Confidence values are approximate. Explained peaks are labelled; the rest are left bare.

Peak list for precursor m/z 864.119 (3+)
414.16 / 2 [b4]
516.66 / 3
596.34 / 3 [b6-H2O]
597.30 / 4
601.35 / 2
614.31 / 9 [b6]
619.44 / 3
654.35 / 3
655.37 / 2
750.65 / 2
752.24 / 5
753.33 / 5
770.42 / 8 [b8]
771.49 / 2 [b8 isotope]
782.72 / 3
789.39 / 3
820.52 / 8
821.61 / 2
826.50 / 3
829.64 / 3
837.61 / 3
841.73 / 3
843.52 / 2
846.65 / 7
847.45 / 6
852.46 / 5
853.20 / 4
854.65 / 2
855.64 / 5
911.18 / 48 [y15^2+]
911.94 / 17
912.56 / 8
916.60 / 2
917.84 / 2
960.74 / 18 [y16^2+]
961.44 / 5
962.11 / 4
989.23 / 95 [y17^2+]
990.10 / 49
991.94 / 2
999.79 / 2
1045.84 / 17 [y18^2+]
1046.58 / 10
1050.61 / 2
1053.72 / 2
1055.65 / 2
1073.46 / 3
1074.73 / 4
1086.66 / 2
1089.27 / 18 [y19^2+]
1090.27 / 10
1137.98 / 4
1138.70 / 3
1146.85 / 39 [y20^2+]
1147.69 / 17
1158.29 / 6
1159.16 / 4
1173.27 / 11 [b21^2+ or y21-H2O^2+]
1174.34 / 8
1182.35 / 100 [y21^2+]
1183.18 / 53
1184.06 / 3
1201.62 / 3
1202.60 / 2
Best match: NIADSLGVPLTEFTWSDKQELVK, 90%
Elemental formula: C117H184N28O38
Monoisotopic mass: 2589.3326 Da
Cleavages seen: 7 of 22
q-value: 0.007

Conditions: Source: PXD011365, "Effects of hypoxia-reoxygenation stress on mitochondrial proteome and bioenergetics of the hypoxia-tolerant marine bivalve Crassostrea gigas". Sample source (organism): Magallana gigas. Recorded for this sample: material: gill mitochondria; extract: phosphoprotein-enriched mitochondrial proteins. Proteins were digested with trypsin. MS2 resolution: low (0.5 m/z tolerance).